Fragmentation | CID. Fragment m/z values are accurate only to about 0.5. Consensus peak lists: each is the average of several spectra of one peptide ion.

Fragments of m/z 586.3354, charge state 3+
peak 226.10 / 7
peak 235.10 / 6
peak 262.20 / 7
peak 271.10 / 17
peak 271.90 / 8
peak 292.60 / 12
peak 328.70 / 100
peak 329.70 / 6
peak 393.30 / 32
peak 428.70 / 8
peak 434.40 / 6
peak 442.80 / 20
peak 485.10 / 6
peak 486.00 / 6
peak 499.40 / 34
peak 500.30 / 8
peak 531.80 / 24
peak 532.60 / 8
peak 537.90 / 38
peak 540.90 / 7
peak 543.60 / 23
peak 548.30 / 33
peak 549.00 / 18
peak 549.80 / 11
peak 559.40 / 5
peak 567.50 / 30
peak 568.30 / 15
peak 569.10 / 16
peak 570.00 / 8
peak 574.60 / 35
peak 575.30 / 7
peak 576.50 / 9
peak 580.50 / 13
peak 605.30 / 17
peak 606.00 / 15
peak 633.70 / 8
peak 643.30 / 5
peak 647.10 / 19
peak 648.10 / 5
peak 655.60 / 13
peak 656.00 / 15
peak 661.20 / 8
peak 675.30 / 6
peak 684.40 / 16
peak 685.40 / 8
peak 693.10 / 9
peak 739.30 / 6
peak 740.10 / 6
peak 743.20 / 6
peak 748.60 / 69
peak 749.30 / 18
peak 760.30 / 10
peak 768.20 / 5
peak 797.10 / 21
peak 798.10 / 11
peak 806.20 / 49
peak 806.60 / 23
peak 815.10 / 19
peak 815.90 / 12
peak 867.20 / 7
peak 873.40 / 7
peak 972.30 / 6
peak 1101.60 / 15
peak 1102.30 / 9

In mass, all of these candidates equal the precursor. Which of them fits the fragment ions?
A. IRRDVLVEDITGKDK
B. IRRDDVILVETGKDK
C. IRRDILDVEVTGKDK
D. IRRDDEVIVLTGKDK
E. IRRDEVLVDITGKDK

D
The counts of b and y ions that match are 12 for A, 12 for B, 10 for C, 19 for D and 11 for E.

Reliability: 99%
Fragment annotation:
328.70: b5^2
748.60: b13^2
806.20: b14^2
537.90: b14^3
499.40: b8^2
548.30: y5
393.30: b6^2
797.10: b14-H2O^2
442.80: b7^2
647.10: b11-H2O^2
549.00: b9^2 or y14^3
271.10: b4^2
605.30: b10^2
684.40: b12^2
656.00: b11^2
1101.60: y10
580.50: p-H2O^3
760.30: y7
661.20: y6
262.20: y2
873.40: y8
643.30: y6-H2O